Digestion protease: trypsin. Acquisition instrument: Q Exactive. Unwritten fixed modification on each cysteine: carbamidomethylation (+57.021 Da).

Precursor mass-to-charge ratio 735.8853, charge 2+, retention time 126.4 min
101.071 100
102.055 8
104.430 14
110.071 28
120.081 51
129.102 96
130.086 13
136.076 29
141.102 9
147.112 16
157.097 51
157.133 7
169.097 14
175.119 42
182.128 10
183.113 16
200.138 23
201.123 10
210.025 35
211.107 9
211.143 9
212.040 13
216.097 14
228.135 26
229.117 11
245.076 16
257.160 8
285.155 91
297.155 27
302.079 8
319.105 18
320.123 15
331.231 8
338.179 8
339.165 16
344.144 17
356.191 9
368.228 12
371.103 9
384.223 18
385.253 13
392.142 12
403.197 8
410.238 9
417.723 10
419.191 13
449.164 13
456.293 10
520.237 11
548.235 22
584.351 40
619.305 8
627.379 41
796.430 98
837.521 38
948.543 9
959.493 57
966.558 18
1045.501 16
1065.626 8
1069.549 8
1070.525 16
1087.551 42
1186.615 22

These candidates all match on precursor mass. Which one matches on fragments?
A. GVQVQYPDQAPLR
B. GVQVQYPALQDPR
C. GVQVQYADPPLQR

A, i.e. GVQVQYPDQAPLR. Totals of matched b and y ions: 11 for A, 8 for B and 8 for C.

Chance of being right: 0.99
Labelled peaks:
imm Q 101.071
y7+ 796.430
a2+ 129.102
b3+ 285.155
y8+ 959.493
b2+ 157.097
y1+ 175.119
y9+ 1087.551
y5+ 584.351
imm Y 136.076
int(QAP) 297.155
int(VQ) 228.135
int(VQ-CO) 200.138
y10+ 1186.615
b4+ 384.223
y9-NH3+ 1070.525
int(AP) 169.097
y3+ 385.253
y3-NH3+ 368.228
y4+ 456.293
int(PL) 211.143
int(AP-CO) 141.102
int(QVQ) 356.191
int(QAPL) 410.238
y9-H2O+ 1069.549
a3+ 257.160
Likely interfering peptide: NGM[Oxidation]SVEPLPAQLAK, 2+, precursor 735.88. Ions: y1+ 147.112, b3+ 319.105, y3+ 331.231, y6+ 627.379, y8+ 837.521, y9+ 966.558, y10+ 1065.626